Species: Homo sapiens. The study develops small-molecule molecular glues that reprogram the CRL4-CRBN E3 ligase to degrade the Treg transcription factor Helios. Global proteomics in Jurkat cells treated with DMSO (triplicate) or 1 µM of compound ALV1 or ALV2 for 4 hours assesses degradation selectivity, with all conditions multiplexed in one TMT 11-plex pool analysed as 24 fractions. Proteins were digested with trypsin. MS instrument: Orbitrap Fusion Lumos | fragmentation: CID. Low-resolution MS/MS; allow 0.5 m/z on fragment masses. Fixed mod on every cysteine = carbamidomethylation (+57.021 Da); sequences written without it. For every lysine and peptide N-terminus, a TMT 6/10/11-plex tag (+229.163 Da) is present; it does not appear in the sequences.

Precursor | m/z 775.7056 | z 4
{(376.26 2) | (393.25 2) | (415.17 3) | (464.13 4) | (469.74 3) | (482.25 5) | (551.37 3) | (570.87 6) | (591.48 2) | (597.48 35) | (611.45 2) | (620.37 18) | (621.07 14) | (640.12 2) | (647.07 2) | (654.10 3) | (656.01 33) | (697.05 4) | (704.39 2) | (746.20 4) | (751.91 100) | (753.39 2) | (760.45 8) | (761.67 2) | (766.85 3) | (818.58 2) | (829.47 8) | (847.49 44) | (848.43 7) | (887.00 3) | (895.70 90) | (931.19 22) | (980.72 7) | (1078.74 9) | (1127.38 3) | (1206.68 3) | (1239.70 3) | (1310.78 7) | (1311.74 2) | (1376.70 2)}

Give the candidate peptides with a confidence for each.
* SLQTTSPPVVAPGNENGLAVPVPLRK - 99%

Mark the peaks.
y20^3	751.91
y15^2	895.70
b6	847.49
y15^3	597.48
b11^2	656.01
y16^2 or b17-18^2	931.19
b10^2	620.37
y16^3	621.07
y19^2	1078.74
b5	760.45
b6-18	829.47
y17^2	980.72
b11	1310.78
b6 13C	848.43
y11^2	697.05
y20^2	1127.38
b10	1239.70
y6^2	469.74
b11 13C	1311.74
y13^2	818.58
y1	376.26

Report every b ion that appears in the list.
b5, b6, b10 and b11.

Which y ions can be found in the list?
y1, y6, y11, y13, y15, y16, y17, y19 and y20.

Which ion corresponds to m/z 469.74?
The ion y6^2 gives the peak at m/z 469.74; it corresponds to the last 6 residues (PVPLRK), charge 2+.

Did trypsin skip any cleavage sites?
1, namely after R25.